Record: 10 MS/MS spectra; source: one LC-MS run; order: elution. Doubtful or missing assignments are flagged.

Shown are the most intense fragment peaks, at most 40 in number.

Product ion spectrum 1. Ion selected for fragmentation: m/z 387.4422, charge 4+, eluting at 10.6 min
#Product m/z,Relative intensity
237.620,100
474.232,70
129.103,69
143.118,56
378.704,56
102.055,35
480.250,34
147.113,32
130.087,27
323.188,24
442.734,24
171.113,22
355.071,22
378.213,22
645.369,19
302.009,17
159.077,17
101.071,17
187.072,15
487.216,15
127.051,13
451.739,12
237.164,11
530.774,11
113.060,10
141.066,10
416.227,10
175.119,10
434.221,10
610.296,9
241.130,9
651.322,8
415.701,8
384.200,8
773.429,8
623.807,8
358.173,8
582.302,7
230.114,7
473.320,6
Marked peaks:
y(1) +K: 147.113
y(4) +RGI: 473.320
y(4)++: 237.164
y(6) +GD: 645.369
y(6)++: 323.188
y(7) +Q: 773.429
y(8)++ +E: 451.739
y(9)++ +G: 480.250
y(10)++ +T: 530.774
y(12)++ +GE: 623.807
b(4): 358.173
b(5) +E: 487.216
y(1)-H2O: 129.103
y(1)-NH3: 130.087
y(7)-H2O++: 378.213
y(7)-NH3++: 378.704
y(8)-H2O++: 442.734
immonium Q: 101.071
immonium E: 102.055
Best candidate: GDKGETGEQGDRGIK
Confidence: high
Mods: none
Chemical formula: C61H103N21O26
Precursor mass error: +0.9 ppm
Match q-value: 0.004

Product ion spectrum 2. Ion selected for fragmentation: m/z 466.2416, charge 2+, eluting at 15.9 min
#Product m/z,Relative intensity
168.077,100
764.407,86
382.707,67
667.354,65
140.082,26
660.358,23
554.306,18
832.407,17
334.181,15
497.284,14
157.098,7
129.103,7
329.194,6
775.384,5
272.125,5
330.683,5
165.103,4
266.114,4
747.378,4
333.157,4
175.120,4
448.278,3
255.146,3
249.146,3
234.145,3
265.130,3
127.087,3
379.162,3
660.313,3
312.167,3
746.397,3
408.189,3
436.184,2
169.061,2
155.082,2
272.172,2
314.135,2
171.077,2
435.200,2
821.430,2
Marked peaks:
y(2) +SK: 234.145
y(4) +TL: 448.278
y(6) +PD: 660.358
y(6)++: 330.683
y(7) +D: 775.384
y(8) +G: 832.407
b(2) +VG: 157.098
b(3) +D: 272.125
y(8)-NH3++: 408.189
a(2): 129.103
Best candidate: VGDPDTLSK
Confidence: fairly high
Mods: none
Chemical formula: C39H66N10O16
Precursor mass error: +3.0 ppm
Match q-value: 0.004

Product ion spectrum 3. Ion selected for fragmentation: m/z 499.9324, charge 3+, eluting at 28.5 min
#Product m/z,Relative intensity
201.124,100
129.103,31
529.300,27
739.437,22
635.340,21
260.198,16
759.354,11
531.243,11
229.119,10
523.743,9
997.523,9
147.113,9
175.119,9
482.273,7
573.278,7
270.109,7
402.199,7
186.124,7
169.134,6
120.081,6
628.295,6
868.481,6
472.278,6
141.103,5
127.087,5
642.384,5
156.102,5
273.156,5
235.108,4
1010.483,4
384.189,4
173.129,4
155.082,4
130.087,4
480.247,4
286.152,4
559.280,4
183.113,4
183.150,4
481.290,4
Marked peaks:
y(1) +K: 147.113
y(2) +L: 260.198
y(4) +PD: 472.278
y(5) +G: 529.300
y(6) +I: 642.384
y(7) +P: 739.437
y(8) +E: 868.481
y(9) +E: 997.523
y(12)++ +SGK: 635.340
b(2) +DI: 229.119
b(7): 759.354
y(1)-H2O: 129.103
y(1)-NH3: 130.087
a(2): 201.124
GP-CO internal: 127.087
GP internal: 155.082
GK internal: 186.124
GPD internal: 270.109
SGK internal: 273.156
SGKE internal: 402.199
PIGPD internal: 480.247
Best candidate: DISGKEEPIGPDLK
Confidence: high
Mods: none
Chemical formula: C65H108N16O24
Precursor mass error: +2.1 ppm
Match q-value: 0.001

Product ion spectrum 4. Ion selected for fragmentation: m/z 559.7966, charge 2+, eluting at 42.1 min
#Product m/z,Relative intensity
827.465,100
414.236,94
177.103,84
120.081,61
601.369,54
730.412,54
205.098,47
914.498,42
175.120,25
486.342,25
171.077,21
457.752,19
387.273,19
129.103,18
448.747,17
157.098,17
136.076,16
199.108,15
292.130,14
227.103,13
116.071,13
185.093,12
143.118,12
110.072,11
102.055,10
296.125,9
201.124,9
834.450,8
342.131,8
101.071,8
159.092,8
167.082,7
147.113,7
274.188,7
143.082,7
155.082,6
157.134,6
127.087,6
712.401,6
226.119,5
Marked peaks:
y(1) +R: 175.120
y(2) +V: 274.188
y(3) +L: 387.273
y(4) +V: 486.342
y(5) +D: 601.369
y(6) +E: 730.412
y(7) +P: 827.465
y(7)++: 414.236
y(8) +S: 914.498
y(8)++: 457.752
b(2) +GF: 205.098
b(3) +S: 292.130
y(6)-H2O: 712.401
y(8)-H2O++: 448.747
a(2): 177.103
SP-CO internal: 157.098
SP-H2O internal: 167.082
SP internal: 185.093
PE-CO internal: 199.108
PE internal: 227.103
PED internal: 342.131
immonium E: 102.055
immonium F: 120.081
Best candidate: GFSPEDVLVR
Confidence: high
Mods: none
Chemical formula: C50H79N13O16
Precursor mass error: +1.7 ppm
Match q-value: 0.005

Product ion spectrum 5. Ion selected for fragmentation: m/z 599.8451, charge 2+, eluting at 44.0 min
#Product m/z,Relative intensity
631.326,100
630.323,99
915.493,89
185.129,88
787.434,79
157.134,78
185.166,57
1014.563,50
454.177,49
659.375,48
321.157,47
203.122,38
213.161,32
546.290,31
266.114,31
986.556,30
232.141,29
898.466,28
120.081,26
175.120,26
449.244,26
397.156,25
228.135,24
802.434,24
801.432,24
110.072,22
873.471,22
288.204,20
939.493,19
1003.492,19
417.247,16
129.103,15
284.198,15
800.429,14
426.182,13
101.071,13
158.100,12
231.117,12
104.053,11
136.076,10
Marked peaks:
y(1) +R: 175.120
y(2) +L: 288.204
y(3) +E: 417.247
y(4) +E: 546.290
y(5) +L: 659.375
y(6) +Q: 787.434
y(7) +Q: 915.493
y(8) +V: 1014.563
b(2) +AL: 185.129
b(3) +V: 284.198
y(7)-NH3: 898.466
y(7)-H2O++: 449.244
a(2): 157.134
LV-CO internal: 185.166
LV internal: 213.161
VQ internal: 228.135
immonium Q: 101.071
Best candidate: ALVQQLEELR
Confidence: high
Mods: none
Chemical formula: C52H91N15O17
Precursor mass error: +3.3 ppm
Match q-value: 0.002

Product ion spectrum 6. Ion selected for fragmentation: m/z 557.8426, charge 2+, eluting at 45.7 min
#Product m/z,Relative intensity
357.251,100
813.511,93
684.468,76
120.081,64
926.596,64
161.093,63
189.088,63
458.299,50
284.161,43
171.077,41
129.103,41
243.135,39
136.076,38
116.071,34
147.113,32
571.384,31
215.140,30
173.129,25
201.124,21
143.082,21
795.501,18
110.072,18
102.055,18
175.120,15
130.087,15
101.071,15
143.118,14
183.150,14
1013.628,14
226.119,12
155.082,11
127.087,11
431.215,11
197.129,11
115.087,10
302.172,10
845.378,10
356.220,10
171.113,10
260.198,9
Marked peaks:
y(1) +K: 147.113
y(2) +L: 260.198
y(3) +P: 357.251
y(4) +T: 458.299
y(5) +L: 571.384
y(6) +L: 684.468
y(7) +E: 813.511
y(8) +L: 926.596
y(9) +S: 1013.628
b(2) +TS: 189.088
b(3) +L: 302.172
b(4) +E: 431.215
y(1)-H2O: 129.103
y(1)-NH3: 130.087
y(7)-H2O: 795.501
b(2)-H2O: 171.077
b(3)-H2O: 284.161
a(2): 161.093
SL-CO internal: 173.129
LT-H2O internal: 197.129
SL internal: 201.124
LT internal: 215.140
LE internal: 243.135
LEL internal: 356.220
immonium E: 102.055
Best candidate: TSLELLTPLK
Confidence: high
Mods: none
Chemical formula: C51H91N11O16
Precursor mass error: +5.5 ppm
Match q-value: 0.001

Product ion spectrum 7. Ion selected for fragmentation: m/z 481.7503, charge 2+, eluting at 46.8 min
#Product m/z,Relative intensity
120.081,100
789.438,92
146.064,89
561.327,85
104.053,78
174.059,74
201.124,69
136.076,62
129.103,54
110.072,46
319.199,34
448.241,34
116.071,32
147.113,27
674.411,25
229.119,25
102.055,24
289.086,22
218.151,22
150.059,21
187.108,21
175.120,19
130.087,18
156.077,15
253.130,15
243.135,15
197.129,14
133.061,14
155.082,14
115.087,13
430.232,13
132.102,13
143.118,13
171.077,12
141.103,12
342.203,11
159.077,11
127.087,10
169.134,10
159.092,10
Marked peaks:
y(1) +K: 147.113
y(2) +A: 218.151
y(3) +T: 319.199
y(4) +E: 448.241
y(5) +I: 561.327
y(6) +I: 674.411
y(7) +D: 789.438
b(1) +[Acetyl]-M: 174.059
b(2) +D: 289.086
y(1)-H2O: 129.103
y(1)-NH3: 130.087
y(2)-NH3: 201.124
y(4)-H2O: 430.232
a(1): 146.064
DI internal: 229.119
IE internal: 243.135
DII internal: 342.203
immonium E: 102.055
immonium M: 104.053
Best candidate: [Acetyl]-MDIIETAK
Confidence: high
Mods: acetylation on the N-terminus
Chemical formula: C41H71N9O15S
Precursor mass error: +7.3 ppm
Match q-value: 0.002

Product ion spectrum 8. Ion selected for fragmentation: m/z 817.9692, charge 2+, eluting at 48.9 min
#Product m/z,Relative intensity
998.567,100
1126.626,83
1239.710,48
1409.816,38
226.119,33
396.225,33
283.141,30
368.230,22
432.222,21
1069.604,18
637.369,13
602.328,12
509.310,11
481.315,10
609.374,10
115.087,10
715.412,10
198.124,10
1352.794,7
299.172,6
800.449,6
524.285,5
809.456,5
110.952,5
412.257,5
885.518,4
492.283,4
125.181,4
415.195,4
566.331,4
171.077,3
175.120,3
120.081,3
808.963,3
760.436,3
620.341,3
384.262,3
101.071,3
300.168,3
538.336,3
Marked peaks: -
Best candidate: none found

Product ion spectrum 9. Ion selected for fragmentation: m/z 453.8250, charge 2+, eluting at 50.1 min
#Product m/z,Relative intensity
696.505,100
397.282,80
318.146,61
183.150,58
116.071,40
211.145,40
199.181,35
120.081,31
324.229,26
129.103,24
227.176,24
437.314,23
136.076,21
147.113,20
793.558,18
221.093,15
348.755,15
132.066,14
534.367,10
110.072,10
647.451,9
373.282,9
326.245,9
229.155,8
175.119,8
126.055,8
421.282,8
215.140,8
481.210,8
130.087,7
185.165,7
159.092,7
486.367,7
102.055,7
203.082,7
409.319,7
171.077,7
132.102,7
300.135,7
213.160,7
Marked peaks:
y(1) +K: 147.113
y(3) +LL: 373.282
y(4) +I: 486.367
y(6) +PL: 696.505
y(6)++: 348.755
y(7) +P: 793.558
y(7)++: 397.282
b(2) +LP: 211.145
b(4) +PL: 421.282
b(5) +I: 534.367
b(6) +L: 647.451
y(1)-H2O: 129.103
y(1)-NH3: 130.087
a(2): 183.150
LI-CO internal: 199.181
LI internal: 227.176
PLI internal: 324.229
PLIL internal: 437.314
Best candidate: LPPLILLK
Confidence: high
Mods: none
Chemical formula: C46H83N9O9
Precursor mass error: +4.5 ppm
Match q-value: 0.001

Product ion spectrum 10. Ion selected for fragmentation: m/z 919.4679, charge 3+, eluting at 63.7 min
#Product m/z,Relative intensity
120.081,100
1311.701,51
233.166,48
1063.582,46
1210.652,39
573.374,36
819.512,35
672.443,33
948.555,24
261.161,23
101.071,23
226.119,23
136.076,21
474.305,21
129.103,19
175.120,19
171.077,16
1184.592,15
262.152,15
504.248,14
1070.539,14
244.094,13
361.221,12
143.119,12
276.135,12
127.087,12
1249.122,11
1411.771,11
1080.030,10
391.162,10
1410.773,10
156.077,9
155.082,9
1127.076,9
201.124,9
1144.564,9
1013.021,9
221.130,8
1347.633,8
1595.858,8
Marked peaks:
y(1) +R: 175.120
y(2) +S: 262.152
y(3) +V: 361.221
y(4) +L: 474.305
y(5) +V: 573.374
y(6) +V: 672.443
y(7) +F: 819.512
y(8) +E: 948.555
y(9) +D: 1063.582
y(10) +F: 1210.652
y(11) +T: 1311.701
y(12) +V: 1410.773
y(14) +GQ: 1595.858
y(18)++: 1013.021
y(19)++ +D: 1070.539
y(20)++ +L: 1127.076
y(21)++ +D: 1184.592
b(2) +IF: 261.161
b(4) +QD: 504.248
a(2): 233.166
VT internal: 201.124
QD internal: 244.094
FQ internal: 276.135
FQD internal: 391.162
immonium Q: 101.071
immonium F: 120.081
y(12) 13C: 1411.771
Best candidate: IFQDLDADKDGQVTFDEFVVLVSR
Confidence: high
Mods: none
Chemical formula: C124H190N30O41
Precursor mass error: +4.1 ppm
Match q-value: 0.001

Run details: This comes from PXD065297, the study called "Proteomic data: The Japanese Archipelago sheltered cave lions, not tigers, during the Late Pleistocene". Modern bone powder (20 mg) incubated in 50 mM ammonium bicarbonate at 65 °C, BCA-quantified, 20 µg digested overnight with trypsin, C18 StageTip cleanup; nanoLC C18 15 cm column, 77-min gradient, Orbitrap DDA. Protease for the digest: trypsin. MS2 spectra: HCD, acquired on Orbitrap Exploris 480.